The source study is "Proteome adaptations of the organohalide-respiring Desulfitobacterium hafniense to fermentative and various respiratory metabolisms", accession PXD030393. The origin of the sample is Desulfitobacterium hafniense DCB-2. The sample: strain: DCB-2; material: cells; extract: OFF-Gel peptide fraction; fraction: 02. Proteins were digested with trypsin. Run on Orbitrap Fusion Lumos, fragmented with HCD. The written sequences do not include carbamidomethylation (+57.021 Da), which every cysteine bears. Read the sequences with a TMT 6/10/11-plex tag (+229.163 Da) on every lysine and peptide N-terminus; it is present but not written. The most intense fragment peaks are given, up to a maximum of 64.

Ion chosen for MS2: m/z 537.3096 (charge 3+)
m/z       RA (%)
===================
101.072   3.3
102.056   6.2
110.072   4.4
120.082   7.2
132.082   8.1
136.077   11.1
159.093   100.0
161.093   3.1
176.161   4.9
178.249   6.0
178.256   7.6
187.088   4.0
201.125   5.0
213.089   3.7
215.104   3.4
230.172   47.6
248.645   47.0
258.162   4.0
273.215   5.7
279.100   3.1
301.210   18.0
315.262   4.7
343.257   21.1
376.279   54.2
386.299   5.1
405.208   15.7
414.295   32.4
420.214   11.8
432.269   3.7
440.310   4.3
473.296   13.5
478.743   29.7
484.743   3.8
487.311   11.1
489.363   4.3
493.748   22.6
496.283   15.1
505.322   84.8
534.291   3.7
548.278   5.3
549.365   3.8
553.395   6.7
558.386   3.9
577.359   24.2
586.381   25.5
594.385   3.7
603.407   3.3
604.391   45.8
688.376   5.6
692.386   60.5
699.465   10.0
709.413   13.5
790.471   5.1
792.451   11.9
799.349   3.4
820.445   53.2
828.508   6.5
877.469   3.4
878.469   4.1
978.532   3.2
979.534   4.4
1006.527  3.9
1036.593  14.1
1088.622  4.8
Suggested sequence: ALYDQWVEK
Posterior probability: 0.99
Close rivals: n/a
Elemental formula: C70[13C]8H118N14[15N]2O20
Theoretical neutral mass: 1608.8917 Da
Cleavages seen: 8 of 8
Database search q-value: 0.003
Protein match: CoA-substrate-specific enzyme activase (Dhaf_2933, B8FYN3)
Position in protein: 1172-1180
Neutral mass: 1608.907 Da
Stretches of unproven order: none
Fragment ions:
y1 376.28
y2 505.32
y3 604.39
y4 790.47
b1 301.21
b2 414.30
b3 577.36
b4 692.39
b5 820.45
b6 1006.53
y2-18 487.31
y3-18 586.38
a1 273.22
a2 386.30
a3 549.37
a5 792.45
a6 978.53
int(YD) 279.10
imm(Q) 101.07
imm(E) 102.06
imm(Y) 136.08
imm(W) 159.09
cleaved tag 230.17